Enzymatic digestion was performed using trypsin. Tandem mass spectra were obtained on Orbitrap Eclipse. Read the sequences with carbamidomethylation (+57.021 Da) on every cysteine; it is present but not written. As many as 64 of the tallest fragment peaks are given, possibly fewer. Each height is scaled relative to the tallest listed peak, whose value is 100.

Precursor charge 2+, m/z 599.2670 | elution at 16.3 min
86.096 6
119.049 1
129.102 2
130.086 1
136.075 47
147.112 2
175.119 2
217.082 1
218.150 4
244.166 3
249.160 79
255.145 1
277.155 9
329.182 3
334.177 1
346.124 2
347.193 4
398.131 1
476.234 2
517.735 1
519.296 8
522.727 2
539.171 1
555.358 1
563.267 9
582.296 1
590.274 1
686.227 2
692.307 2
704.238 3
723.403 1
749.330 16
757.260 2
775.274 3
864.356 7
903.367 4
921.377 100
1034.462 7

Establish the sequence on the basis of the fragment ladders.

Precursor m/z 599.2670, charge 2+, neutral mass 1196.519 Da.

Here is the y series, read from the C-terminus and starting from water plus a proton (19.018):
y1 147.112: +128.094 = K
y2 218.150: +71.038 = A
y3 347.193: +129.043 = E
y4 476.234: +129.041 = E
y5 563.267: +87.033 = S
y6 692.307: +129.040 = E
y7 749.330: +57.023 = G
y8 864.356: +115.026 = D
y9 921.377: +57.021 = G
y10 1034.462: +113.085 = L/I
Last y ion to whole peptide (MH+): 163.06 = Y

The b ions, taken from the N-terminus, build up from a proton (1.007):
b2 277.155: +276.148 = a gap that may be L/I + Y (this step gives no order)
b3 334.177: +57.022 = G

The peptide that matches is YIGDGESEEAK, with a calculated mass of 1196.520 Da. These steps cannot tell L from I.

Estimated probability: 0.99
Annotated peaks: 921.377: y9; 249.160: a2; 136.075: imm Y; 749.330: y7; 277.155: b2; 563.267: y5; 864.356: y8; 1034.462: y10; 86.096: imm L/I; 903.367: y9-18; 347.193: y3; 218.150: y2; 329.182: y3-18; 129.102: y1-18; 346.124: ESE internal; 476.234: y4; 147.112: y1; 692.307: y6; 517.735: y10^2; 334.177: b3; 217.082: ES internal; 130.086: y1-17